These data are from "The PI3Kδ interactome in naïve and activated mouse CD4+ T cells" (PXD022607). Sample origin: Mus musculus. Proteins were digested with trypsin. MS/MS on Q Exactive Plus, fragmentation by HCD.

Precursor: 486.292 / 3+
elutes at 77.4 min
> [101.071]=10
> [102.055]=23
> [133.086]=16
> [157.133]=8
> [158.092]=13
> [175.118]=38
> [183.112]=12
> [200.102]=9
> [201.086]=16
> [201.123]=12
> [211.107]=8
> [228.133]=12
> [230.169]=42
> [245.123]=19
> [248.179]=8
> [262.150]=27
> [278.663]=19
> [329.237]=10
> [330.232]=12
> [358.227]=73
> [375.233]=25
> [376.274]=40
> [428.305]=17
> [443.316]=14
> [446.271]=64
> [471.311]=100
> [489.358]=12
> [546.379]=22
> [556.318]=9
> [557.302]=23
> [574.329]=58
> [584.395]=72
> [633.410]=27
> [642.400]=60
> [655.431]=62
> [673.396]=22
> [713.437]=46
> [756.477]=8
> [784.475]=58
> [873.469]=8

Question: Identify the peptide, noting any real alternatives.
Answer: [TMT6plex]-QLLAEVQALSR (confident)

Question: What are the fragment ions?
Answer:
m/z 175.12: y1
m/z 262.15: y2
m/z 375.23: y3
m/z 446.27: y4
m/z 574.33: y5
m/z 673.40: y6
m/z 873.47: y8
m/z 358.23: b1
m/z 471.31: b2
m/z 584.40: b3
m/z 655.43: b4
m/z 784.48: b5
m/z 158.09: y1-NH3
m/z 245.12: y2-NH3
m/z 556.32: y5-H2O
m/z 557.30: y5-NH3
m/z 278.66: y5-H2O++
m/z 330.23: a1
m/z 443.32: a2
m/z 756.48: a5
m/z 183.11: int(LS-H2O)
m/z 200.10: int(QA)
m/z 201.09: int(AE)
m/z 201.12: int(LS)
m/z 228.13: int(VQ)
m/z 101.07: imm. Q
m/z 102.06: imm. E
m/z 230.17: tag ion

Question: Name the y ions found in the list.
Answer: y1, y2, y3, y4, y5, y6 and y8.